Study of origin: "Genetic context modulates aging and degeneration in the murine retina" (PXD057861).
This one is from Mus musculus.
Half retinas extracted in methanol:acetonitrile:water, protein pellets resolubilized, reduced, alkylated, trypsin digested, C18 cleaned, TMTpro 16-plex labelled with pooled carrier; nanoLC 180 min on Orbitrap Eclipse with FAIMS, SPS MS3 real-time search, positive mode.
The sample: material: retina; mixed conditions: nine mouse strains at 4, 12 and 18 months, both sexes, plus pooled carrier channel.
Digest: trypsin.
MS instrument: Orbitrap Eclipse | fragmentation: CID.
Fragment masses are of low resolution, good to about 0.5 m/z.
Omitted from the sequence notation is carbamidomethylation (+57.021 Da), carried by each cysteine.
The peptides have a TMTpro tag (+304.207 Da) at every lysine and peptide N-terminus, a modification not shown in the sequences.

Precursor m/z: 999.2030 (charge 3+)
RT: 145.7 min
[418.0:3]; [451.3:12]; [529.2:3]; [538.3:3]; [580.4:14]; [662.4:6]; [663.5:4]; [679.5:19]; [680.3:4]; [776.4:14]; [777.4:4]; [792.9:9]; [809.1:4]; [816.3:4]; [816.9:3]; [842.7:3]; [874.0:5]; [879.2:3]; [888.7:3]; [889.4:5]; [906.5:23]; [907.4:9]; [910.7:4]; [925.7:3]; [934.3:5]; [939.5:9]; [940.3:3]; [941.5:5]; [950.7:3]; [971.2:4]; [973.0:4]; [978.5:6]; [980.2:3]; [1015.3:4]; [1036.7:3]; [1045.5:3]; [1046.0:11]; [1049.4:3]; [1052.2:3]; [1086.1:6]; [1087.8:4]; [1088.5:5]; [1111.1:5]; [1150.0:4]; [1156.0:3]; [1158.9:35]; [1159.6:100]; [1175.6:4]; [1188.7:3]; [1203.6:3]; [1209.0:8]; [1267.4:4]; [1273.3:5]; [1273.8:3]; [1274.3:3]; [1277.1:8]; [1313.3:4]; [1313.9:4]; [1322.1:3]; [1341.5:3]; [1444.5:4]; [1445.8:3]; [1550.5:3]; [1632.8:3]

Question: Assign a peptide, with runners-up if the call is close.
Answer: LLMNPTNDGGQWDMLVNIVEK
Conf.: 99%

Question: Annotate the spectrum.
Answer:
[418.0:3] ?; [451.3:12] y1; [529.2:3] ?; [538.3:3] ?; [580.4:14] y2; [662.4:6] ?; [663.5:4] ?; [679.5:19] y3; [680.3:4] y3 isotope; [776.4:14] b4; [777.4:4] b4 isotope; [792.9:9] ?; [809.1:4] ?; [816.3:4] ?; [816.9:3] ?; [842.7:3] ?; [874.0:5] b13++; [879.2:3] ?; [888.7:3] ?; [889.4:5] ?; [906.5:23] y5; [907.4:9] y5 isotope; [910.7:4] ?; [925.7:3] ?; [934.3:5] ?; [939.5:9] b14++; [940.3:3] ?; [941.5:5] ?; [950.7:3] ?; [971.2:4] ?; [973.0:4] ?; [978.5:6] ?; [980.2:3] ?; [1015.3:4] ?; [1036.7:3] ?; [1045.5:3] ?; [1046.0:11] ?; [1049.4:3] ?; [1052.2:3] ?; [1086.1:6] ?; [1087.8:4] ?; [1088.5:5] b7; [1111.1:5] ?; [1150.0:4] ?; [1156.0:3] ?; [1158.9:35] b18++; [1159.6:100] ?; [1175.6:4] ?; [1188.7:3] ?; [1203.6:3] b8; [1209.0:8] ?; [1267.4:4] ?; [1273.3:5] b20++; [1273.8:3] ?; [1274.3:3] ?; [1277.1:8] ?; [1313.3:4] ?; [1313.9:4] ?; [1322.1:3] ?; [1341.5:3] ?; [1444.5:4] ?; [1445.8:3] b11; [1550.5:3] ?; [1632.8:3] ?

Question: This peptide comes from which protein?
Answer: Bleomycin hydrolase (Blmh, Q8R016), residues 136 to 156.